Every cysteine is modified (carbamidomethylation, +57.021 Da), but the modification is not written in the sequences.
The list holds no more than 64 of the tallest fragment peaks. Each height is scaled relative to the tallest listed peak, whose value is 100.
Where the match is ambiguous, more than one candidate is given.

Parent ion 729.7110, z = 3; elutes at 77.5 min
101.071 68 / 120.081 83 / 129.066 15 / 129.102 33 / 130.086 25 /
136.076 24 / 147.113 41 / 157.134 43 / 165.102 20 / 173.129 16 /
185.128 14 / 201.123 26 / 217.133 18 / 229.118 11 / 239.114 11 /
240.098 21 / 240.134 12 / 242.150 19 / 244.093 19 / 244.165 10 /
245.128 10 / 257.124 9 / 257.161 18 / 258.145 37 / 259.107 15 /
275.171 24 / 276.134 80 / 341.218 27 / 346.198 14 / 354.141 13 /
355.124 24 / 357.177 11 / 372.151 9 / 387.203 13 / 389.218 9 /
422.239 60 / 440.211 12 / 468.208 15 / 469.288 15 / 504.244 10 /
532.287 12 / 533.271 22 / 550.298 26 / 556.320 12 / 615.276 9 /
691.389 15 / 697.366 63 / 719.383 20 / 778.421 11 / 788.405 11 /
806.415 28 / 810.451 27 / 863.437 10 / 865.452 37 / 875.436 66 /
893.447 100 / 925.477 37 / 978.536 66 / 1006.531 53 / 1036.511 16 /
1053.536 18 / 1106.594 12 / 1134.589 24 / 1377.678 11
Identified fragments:
147.113  y1
275.171  y2
422.239  y3
550.298  y4
697.366  y5
810.451  y6
925.477  y7
1053.536  y8
185.128  b2
469.288  b4
556.320  b5
719.383  b6
806.415  b7
893.447  b8
1006.531  b9
1134.589  b10
1377.678  b12
129.102  y1-H2O
130.086  y1-NH3
257.161  y2-H2O
258.145  y2-NH3
532.287  y4-H2O
533.271  y4-NH3
1036.511  y8-NH3
788.405  b7-H2O
875.436  b8-H2O
157.134  a2
691.389  a6
778.421  a7
865.452  a8
978.536  a9
1106.594  a10
173.129  internal SL-CO
201.123  internal SL
229.118  internal DI
242.150  internal LQ
244.093  internal QD
257.124  internal QQ
276.134  internal FQ
357.177  internal QDI
372.151  internal QQD
389.218  internal IFQ
504.244  internal QDIF
101.071  imm(Q)
120.081  imm(F)
136.076  imm(Y)
Peptide candidates: {"ALQRSYSSLQQDIFQFQK": "secure, 99%"}
Modified residues: none | Share of listed intensity explained: 84% | Bonds covered: 15 of 17 | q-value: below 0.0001 | Source protein: Golgi membrane protein 1 (Golm1, Q91XA2) | Precursor neutral mass: 2186.111 Da

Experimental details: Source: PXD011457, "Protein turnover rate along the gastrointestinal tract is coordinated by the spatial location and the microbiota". The sample was obtained from Mus musculus. The sample: fraction: SAX fraction pH 3. Cleaved with trypsin. Fragmentation type: HCD.